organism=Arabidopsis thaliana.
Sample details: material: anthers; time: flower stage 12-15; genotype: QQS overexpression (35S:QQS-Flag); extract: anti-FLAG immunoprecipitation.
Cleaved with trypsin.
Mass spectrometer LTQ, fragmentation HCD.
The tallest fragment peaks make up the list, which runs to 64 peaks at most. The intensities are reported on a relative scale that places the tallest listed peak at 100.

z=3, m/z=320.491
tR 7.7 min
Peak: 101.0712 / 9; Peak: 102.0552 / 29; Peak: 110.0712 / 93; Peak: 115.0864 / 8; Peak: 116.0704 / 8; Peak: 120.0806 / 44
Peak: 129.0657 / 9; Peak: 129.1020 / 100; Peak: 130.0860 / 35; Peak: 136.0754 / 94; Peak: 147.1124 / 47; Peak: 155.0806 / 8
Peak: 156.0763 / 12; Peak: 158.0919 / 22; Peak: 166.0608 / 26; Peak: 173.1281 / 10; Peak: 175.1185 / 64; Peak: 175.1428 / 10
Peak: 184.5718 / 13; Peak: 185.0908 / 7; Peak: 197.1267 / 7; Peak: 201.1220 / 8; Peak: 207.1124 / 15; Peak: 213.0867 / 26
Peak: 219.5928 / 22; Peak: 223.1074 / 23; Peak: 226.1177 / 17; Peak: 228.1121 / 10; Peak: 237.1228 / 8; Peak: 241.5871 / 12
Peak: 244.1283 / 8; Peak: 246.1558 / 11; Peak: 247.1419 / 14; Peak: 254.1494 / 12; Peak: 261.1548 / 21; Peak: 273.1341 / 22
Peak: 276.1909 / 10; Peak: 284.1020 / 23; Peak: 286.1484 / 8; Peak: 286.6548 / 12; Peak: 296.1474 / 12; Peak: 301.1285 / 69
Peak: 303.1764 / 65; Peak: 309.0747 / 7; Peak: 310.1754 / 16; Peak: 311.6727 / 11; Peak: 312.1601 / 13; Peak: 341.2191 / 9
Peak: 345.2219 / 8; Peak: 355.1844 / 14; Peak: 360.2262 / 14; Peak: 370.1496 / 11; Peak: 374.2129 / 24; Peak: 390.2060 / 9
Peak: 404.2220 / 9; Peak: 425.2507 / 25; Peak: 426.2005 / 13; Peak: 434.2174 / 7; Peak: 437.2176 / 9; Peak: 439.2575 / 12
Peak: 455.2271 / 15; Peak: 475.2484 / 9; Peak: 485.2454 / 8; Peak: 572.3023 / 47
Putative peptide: SYHPDVNK
Confidence: firm
Modified residues: none | Molecular formula: C42H62N12O14 | Bond coverage: 6 of 7 | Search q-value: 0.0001
Fragment assignments:
Peak: 101.0712 / 9 ?; Peak: 102.0552 / 29 ?; Peak: 110.0712 / 93 immonium H; Peak: 115.0864 / 8 ?; Peak: 116.0704 / 8 ?; Peak: 120.0806 / 44 ?
Peak: 129.0657 / 9 ?; Peak: 129.1020 / 100 y1-H2O; Peak: 130.0860 / 35 y1-NH3; Peak: 136.0754 / 94 immonium Y; Peak: 147.1124 / 47 y1; Peak: 155.0806 / 8 ?
Peak: 156.0763 / 12 ?; Peak: 158.0919 / 22 ?; Peak: 166.0608 / 26 ?; Peak: 173.1281 / 10 ?; Peak: 175.1185 / 64 ?; Peak: 175.1428 / 10 ?
Peak: 184.5718 / 13 ?; Peak: 185.0908 / 7 ?; Peak: 197.1267 / 7 ?; Peak: 201.1220 / 8 ?; Peak: 207.1124 / 15 ?; Peak: 213.0867 / 26 ?
Peak: 219.5928 / 22 ?; Peak: 223.1074 / 23 a2; Peak: 226.1177 / 17 ?; Peak: 228.1121 / 10 ?; Peak: 237.1228 / 8 y6(3+); Peak: 241.5871 / 12 ?
Peak: 244.1283 / 8 y2-NH3; Peak: 246.1558 / 11 ?; Peak: 247.1419 / 14 ?; Peak: 254.1494 / 12 ?; Peak: 261.1548 / 21 y2; Peak: 273.1341 / 22 ?
Peak: 276.1909 / 10 ?; Peak: 284.1020 / 23 ?; Peak: 286.1484 / 8 ?; Peak: 286.6548 / 12 y5(2+); Peak: 296.1474 / 12 ?; Peak: 301.1285 / 69 ?
Peak: 303.1764 / 65 ?; Peak: 309.0747 / 7 ?; Peak: 310.1754 / 16 ?; Peak: 311.6727 / 11 ?; Peak: 312.1601 / 13 ?; Peak: 341.2191 / 9 ?
Peak: 345.2219 / 8 ?; Peak: 355.1844 / 14 y6(2+); Peak: 360.2262 / 14 y3; Peak: 370.1496 / 11 b3-H2O; Peak: 374.2129 / 24 ?; Peak: 390.2060 / 9 ?
Peak: 404.2220 / 9 ?; Peak: 425.2507 / 25 ?; Peak: 426.2005 / 13 internal PDVN; Peak: 434.2174 / 7 ?; Peak: 437.2176 / 9 ?; Peak: 439.2575 / 12 ?
Peak: 455.2271 / 15 ?; Peak: 475.2484 / 9 y4; Peak: 485.2454 / 8 ?; Peak: 572.3023 / 47 y5